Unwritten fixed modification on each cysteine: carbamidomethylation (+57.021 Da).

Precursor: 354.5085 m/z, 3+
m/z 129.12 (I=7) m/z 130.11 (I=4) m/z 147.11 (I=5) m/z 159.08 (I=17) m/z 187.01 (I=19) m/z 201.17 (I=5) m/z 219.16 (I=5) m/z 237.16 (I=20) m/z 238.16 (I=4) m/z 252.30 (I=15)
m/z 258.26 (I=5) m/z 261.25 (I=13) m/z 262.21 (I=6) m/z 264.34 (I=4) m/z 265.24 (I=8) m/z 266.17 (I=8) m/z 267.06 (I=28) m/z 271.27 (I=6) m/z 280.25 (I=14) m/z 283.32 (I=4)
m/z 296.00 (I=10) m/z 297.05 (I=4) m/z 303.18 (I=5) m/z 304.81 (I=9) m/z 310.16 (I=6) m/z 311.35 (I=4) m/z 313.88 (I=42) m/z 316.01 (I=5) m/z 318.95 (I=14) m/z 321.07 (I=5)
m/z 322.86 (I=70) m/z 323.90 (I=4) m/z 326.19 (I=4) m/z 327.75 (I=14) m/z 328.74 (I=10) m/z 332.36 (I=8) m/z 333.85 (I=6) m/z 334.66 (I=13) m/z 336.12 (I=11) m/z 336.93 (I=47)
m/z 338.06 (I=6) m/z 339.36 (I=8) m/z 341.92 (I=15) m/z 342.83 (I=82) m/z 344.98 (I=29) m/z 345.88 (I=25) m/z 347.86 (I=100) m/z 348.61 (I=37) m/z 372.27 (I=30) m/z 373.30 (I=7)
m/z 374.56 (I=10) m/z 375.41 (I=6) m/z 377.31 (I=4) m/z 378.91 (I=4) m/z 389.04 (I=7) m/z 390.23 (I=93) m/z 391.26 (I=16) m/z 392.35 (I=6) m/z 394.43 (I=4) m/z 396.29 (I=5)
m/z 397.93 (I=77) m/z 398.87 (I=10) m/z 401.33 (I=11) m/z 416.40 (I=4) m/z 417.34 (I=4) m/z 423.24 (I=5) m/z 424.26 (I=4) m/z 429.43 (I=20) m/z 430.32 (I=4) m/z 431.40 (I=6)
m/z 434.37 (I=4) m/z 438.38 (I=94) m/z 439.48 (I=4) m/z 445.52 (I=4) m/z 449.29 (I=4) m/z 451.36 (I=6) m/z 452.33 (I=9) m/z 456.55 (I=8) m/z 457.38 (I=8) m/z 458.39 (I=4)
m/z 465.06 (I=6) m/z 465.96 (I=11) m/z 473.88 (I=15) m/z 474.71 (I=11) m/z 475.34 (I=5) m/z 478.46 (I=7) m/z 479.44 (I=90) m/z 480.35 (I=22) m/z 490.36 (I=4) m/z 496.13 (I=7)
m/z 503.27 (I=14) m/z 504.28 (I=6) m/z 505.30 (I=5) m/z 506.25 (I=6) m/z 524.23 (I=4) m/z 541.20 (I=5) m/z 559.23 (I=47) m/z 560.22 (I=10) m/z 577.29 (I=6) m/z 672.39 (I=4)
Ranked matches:
  DAKDELENK, 0.99
Modifications: none
Molecular formula: C43H72N12O19
Calculated mass: 1060.5037 Da
Precursor mass error: +0.0 ppm
Cleavages seen: 7 of 8
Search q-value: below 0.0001
Source protein: Mitochondria-eating protein C-terminal domain-containing protein (CGI_10002332, K1PU25)
Position in protein: 557-565
Labelled peaks: 147.11 (y1); 159.08 (a2); 187.01 (b2); 252.30 (y4++); 261.25 (y2); 280.25 (b5++); 336.93 (b6++); 348.61 (prec-H2O+++); 374.56 (y6++); 390.23 (y3); 391.26 (y3 iso1); 401.33 (b7++); 438.38 (y7++); 473.88 (y8++); 503.27 (y4); 559.23 (b5); 560.22 (b5 iso1); 672.39 (b6)

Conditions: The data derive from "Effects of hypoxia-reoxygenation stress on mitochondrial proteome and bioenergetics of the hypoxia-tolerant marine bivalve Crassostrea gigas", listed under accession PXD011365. Derived from Magallana gigas. Experimental condition: material: gill mitochondria; extract: phosphoprotein-enriched mitochondrial proteins. Protein digestion was performed with trypsin. Expect fragment mass errors of up to 0.5 m/z.